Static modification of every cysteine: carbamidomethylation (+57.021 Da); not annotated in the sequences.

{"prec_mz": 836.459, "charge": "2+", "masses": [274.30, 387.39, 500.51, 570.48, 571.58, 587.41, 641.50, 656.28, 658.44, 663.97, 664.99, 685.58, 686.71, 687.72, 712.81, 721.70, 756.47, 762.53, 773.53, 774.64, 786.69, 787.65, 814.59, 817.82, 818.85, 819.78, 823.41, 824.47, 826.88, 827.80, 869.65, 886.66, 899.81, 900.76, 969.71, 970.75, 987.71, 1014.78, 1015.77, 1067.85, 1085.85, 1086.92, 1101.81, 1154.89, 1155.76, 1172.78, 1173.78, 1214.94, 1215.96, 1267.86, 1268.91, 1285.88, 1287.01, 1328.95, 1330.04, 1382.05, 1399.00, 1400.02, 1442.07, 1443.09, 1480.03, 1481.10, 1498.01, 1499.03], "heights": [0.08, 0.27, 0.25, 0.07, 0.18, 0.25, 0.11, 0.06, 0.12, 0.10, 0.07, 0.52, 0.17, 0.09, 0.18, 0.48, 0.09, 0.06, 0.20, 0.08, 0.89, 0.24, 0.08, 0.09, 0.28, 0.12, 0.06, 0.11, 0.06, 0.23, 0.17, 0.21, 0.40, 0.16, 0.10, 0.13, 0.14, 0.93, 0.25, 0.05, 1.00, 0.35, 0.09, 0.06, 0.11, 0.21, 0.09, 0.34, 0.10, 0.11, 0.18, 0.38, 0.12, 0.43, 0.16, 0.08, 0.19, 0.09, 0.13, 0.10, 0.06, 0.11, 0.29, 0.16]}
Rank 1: MVLNEADLTNALLVR 99%
Molecular formula: C72H126N20O23S
Calculated monoisotopic mass: 1670.9025 Da
Share of listed intensity explained: 89%
Bonds covered: 13 of 14
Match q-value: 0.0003
Observed mass: 1670.903 Da
Fragment matches:
  274.30 y2
  387.39 y3
  500.51 y4
  570.48 b5-17
  571.58 y5
  587.41 b5
  641.50 b6-17
  656.28 y12-18^2
  658.44 b6
  685.58 y6
  686.71 y6+i
  721.70 y13^2
  756.47 b7-17
  773.53 b7
  774.64 b7+i
  786.69 y7
  787.65 y7+i
  827.80 prec-18^2
  869.65 b8-17
  886.66 b8
  899.81 y8
  900.76 y8+i
  969.71 b9-18
  970.75 b9-17
  987.71 b9
  1014.78 y9
  1015.77 y9+i
  1067.85 y10-18
  1085.85 y10
  1086.92 y10+i
  1101.81 b10
  1154.89 b11-18
  1155.76 b11-17
  1172.78 b11
  1173.78 b11+i
  1214.94 y11
  1215.96 y11+i
  1267.86 b12-18
  1268.91 b12-17
  1285.88 b12
  1287.01 b12+i
  1328.95 y12
  1330.04 y12+i
  1382.05 b13-17
  1399.00 b13
  1400.02 b13+i
  1442.07 y13
  1443.09 y13+i
  1480.03 b14-18
  1498.01 b14
  1499.03 b14+i

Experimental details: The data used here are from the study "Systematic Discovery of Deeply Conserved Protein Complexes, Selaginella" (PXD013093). Sample species: Selaginella moellendorffii. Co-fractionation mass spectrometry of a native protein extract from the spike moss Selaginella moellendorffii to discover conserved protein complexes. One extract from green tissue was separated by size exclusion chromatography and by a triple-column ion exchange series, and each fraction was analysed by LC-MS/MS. Sample details: run type: fraction series; material: green tissue; extract: native protein extract, size exclusion chromatography; fraction: SEC fraction 30. Cleaved with trypsin. The instrument was Orbitrap Fusion Lumos. Fragment tolerance: 0.5 m/z.